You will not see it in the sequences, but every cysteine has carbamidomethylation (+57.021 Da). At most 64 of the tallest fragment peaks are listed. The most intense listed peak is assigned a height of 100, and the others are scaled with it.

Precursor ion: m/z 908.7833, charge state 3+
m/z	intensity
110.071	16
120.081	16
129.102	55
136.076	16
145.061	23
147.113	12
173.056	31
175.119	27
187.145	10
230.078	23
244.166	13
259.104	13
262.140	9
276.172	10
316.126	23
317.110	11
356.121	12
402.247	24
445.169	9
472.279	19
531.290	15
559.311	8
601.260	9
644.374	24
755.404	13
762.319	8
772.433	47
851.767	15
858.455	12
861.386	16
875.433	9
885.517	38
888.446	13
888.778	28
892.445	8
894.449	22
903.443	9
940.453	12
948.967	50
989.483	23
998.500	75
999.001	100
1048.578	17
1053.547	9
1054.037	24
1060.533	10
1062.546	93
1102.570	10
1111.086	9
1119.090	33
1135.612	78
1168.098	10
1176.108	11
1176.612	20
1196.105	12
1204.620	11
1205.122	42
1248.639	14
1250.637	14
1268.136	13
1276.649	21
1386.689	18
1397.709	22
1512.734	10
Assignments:
120.08 → Imm-F
136.08 → Imm-Y
145.06 → internal GS
175.12 → y1
259.10 → internal SGN
316.13 → internal GSGN
402.25 → y3
531.29 → y4
644.37 → y5
755.40 → y6-NH3
772.43 → y6
885.52 → y7
940.45 → y15-NH3^2+
948.97 → y15^2+
998.50 → y16^2+
999.00 → y16^2+ isotope
1048.58 → y8
1053.55 → y17-H2O^2+
1054.04 → y17-NH3^2+
1062.55 → y17^2+
1119.09 → y18^2+
1135.61 → y9
1176.11 → y19^2+
1176.61 → y19^2+ isotope
1196.11 → y20-NH3^2+
1204.62 → y20^2+
1205.12 → y20^2+ isotope
1250.64 → y10
1268.14 → y22-NH3^2+
1276.65 → y22^2+
1397.71 → y11
1512.73 → y12
Peptide call: [Acetyl]-EGSGNIKVNNRDFDSYIQLENLR isolated at M+1 [0.60] / [Acetyl]-EGSGN[Deamidated]IKVNNRDFDSYIQLENLR [0.30]
Measured neutral mass: 2723.328 Da (M+1 peak)

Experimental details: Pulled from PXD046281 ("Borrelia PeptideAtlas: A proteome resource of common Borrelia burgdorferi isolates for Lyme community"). Source species: Borreliella burgdorferi. Conditions of this sample: run type: fraction series; strain: B31-5A4; extract: total proteome, high pH reversed-phase fractionation; fraction: fraction 3.